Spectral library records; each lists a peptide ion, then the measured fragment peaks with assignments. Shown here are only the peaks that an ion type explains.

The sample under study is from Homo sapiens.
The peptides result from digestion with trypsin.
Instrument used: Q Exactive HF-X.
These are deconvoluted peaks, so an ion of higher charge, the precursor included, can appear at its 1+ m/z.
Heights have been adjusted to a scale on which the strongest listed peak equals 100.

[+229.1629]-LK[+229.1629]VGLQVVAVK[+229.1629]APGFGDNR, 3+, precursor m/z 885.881
	112.087; 2 (imm(R-NH3))
	120.081; 3 (imm(F))
	175.119; 11 (y(1))
	230.171; 49 (tag ion)
	272.136; 9 (y(2)-NH3)
	289.163; 62 (y(2))
	315.260; 4 (a(1))
	343.255; 6 (b(1))
	428.806; 2 (b(4)++)
	429.305; 3 (int K[+229.1629]A)
	461.212; 2 (y(4))
	474.200; 2 (int PGFGD)
	528.372; 2 (int AVK[+229.1629])
	700.515; 10 (b(2))
	762.355; 17 (y(7))
	771.588; 3 (a(3))
	799.583; 6 (b(3))
	833.392; 10 (y(8))
	856.605; 2 (b(4))
	941.694; 5 (a(5))
	969.689; 10 (b(5))
	1069.753; 7 (a(6))
	1097.748; 42 (b(6))
	1168.822; 5 (a(7))
	1190.651; 10 (y(9))
	1196.816; 28 (b(7))
	1267.889; 2 (a(8))
	1289.719; 8 (y(10))
	1295.885; 20 (b(8))
	1360.757; 13 (y(11))
	1366.922; 17 (b(9))
	1459.824; 7 (y(12))
	1465.992; 6 (b(10))
	1558.894; 3 (y(13))
	1795.254; 4 (a(11))
	1823.250; 19 (b(11))
	1857.059; 3 (y(16))
	1866.293; 2 (a(12))
	1894.288; 15 (b(12))
	2313.389; 2 (y(18))
	2367.481; 16 (b(17))
	2655.638; 100 (prec)
Reliability: firm